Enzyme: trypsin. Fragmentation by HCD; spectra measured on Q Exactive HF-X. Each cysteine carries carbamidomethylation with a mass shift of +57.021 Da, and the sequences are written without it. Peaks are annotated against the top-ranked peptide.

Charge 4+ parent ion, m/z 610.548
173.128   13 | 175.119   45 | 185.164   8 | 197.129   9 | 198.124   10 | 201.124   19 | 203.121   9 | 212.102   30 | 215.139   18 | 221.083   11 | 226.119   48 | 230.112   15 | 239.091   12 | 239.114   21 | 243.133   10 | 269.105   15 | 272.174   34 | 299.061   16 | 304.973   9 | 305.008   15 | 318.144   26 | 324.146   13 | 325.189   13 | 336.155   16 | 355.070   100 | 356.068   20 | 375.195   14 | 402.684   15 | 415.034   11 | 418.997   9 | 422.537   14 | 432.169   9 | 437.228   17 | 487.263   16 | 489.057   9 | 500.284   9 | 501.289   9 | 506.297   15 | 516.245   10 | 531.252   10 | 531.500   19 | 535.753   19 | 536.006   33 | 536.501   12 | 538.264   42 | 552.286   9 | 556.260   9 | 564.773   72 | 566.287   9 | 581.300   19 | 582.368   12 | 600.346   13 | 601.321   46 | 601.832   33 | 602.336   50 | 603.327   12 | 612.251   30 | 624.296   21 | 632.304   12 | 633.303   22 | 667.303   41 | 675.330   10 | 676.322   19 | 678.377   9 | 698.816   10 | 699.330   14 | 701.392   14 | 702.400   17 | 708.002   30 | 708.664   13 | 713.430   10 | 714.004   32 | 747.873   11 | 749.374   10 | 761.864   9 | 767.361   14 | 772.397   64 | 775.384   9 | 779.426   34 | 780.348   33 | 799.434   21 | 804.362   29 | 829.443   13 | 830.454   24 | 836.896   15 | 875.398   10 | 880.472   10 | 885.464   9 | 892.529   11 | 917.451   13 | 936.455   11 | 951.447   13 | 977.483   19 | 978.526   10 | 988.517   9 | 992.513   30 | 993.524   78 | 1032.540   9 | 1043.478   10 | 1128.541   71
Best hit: unidentified
Measured neutral mass: 2438.163 Da